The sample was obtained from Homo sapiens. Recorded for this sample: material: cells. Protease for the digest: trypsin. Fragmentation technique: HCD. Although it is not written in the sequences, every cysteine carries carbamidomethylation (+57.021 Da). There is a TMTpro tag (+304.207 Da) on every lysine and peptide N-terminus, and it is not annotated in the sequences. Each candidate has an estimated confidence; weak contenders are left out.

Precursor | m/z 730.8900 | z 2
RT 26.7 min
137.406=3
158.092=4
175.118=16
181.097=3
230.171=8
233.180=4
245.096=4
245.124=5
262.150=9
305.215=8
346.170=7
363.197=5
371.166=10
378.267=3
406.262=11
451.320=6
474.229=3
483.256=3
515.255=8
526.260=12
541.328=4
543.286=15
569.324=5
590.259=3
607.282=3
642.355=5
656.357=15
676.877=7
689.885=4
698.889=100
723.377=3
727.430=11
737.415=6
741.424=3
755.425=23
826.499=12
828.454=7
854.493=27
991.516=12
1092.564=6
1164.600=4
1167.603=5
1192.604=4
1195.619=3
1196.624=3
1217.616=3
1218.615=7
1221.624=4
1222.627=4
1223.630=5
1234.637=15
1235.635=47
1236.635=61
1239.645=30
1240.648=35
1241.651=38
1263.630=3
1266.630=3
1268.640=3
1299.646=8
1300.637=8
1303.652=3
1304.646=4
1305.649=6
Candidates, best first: {"TYSVVPM(+15.99)TSR": 0.99}
Mods: oxidation on M7
Error: -0.8 ppm
Intensity explained: 45%
Bonds covered: 8 of 9
Protein: DNA-dependent protein kinase catalytic subunit (PRKDC, P78527)
Protein positions: 3790-3799
Observed mass: 1459.765 Da
Assigned peaks: {"158.092": "y1-NH3", "175.118": "y1", "245.124": "y2-NH3", "262.150": "y2", "305.215": "cleaved tag", "346.170": "y3-NH3", "363.197": "y3", "378.267": "a1", "406.262": "b1", "541.328": "a2", "543.286": "y5-CH4SO", "569.324": "b2", "590.259": "y5-NH3", "607.282": "y5", "642.355": "y6-CH4SO", "656.357": "b3", "698.889": "prec-CH4SO++", "727.430": "a4", "737.415": "b4-H2O", "741.424": "y7-CH4SO", "755.425": "b4", "826.499": "a5", "828.454": "y8-CH4SO", "854.493": "b5", "991.516": "y9-CH4SO", "1268.640": "b9-H2O"}